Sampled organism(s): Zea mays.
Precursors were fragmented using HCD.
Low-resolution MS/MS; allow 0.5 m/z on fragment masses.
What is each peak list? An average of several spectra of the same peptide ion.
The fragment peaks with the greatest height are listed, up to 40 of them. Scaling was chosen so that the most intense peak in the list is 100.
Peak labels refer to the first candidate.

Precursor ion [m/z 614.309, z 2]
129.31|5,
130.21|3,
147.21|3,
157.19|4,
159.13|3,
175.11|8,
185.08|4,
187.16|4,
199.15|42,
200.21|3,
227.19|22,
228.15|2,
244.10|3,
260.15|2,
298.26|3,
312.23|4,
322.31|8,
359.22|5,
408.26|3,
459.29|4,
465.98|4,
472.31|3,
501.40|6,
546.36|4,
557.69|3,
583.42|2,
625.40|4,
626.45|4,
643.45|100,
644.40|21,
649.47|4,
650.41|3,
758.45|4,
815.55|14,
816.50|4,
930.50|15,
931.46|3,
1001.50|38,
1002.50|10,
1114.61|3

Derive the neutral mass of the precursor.
Subtract 1.00728 from the m/z and multiply the result by 2: 1226.603 Da.

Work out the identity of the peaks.
y5 = 643.45, a2 = 199.15, y9 = 1001.50, b2 = 227.19, y5 13C = 644.40, y8 = 930.50, y7 = 815.55, y9 13C = 1002.50, y1 = 175.11, y5²⁺ = 322.31, y9²⁺ = 501.40, y6 = 758.45, y2 = 312.23, y5-NH3 = 626.45, y1-H2O = 157.19, y7 13C = 816.50, y8²⁺ = 465.98, y4 = 546.36, y3 = 459.29, y5-H2O = 625.40, b3 = 298.26, y8 13C = 931.46, y10 = 1114.61, y7²⁺ = 408.26

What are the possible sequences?
LLADGDPSFHR (prob. 99%)